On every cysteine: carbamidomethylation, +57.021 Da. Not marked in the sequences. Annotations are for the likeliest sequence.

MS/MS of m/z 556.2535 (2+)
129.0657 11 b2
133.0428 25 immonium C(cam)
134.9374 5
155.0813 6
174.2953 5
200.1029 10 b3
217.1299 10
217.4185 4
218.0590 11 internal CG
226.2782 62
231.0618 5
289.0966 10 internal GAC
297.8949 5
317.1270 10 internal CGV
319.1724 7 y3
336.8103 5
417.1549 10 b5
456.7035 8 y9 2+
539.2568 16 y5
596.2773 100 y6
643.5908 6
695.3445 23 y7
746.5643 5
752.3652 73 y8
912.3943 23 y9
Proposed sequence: AGACGVGGYGSR, 0.99
Mods: only the fixed ones | Intensity explained: 74% | Bonds covered: 7 of 11 | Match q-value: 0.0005 | Protein: Keratin, type II cytoskeletal 5 (KRT5, P13647) | Precursor neutral mass: 1110.492 Da | Residues whose order the peaks leave open: A1-G2, G8-Y9, G10-R12

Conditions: Species listed for the study: Synechocystis sp. PCC 6803 and Chlamydomonas reinhardtii. The proteins had been digested by trypsin. For these spectra the fragmentation method was HCD.